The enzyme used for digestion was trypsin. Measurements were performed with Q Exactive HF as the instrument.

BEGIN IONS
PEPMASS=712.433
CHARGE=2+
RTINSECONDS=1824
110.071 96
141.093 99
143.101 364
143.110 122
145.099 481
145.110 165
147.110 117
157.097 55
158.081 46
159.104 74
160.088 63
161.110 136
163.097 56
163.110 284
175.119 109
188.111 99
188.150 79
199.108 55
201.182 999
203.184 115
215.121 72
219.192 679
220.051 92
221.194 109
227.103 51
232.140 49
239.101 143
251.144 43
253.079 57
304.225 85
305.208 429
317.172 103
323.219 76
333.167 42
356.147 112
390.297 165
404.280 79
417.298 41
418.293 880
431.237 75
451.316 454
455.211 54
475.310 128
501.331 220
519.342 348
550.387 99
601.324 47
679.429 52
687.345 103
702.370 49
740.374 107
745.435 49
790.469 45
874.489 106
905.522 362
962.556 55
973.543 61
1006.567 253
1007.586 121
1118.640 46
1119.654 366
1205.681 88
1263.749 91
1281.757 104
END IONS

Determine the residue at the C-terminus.
Lysine, symbol K.

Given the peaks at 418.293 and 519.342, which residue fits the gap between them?
The distance between the peaks is 101.049, which fits the residue mass of threonine (T), 101.048.

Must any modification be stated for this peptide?
Yes, report an iTRAQ 8-plex tag on the N-terminus and an iTRAQ 8-plex tag on K7.

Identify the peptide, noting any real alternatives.
[+304.2054]-ITPEEVK[+304.2054]
ID confidence: secure, 98%
Lower-ranked matches: none in contention

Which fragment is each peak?
390.297 (a1), 418.293 (b1), 451.316 (y1), 455.211 (internal PEEV), 501.331 (b2-18), 519.342 (b2), 550.387 (y2), 679.429 (y3), 745.435 (b4), 790.469 (y4-18), 874.489 (b5), 905.522 (y5), 973.543 (b6), 1006.567 (y6)

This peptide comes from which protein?
Profilin (C7M84_023602, A0A423U3D0), residues 91 to 97 (other genes whose proteins hold it: 1).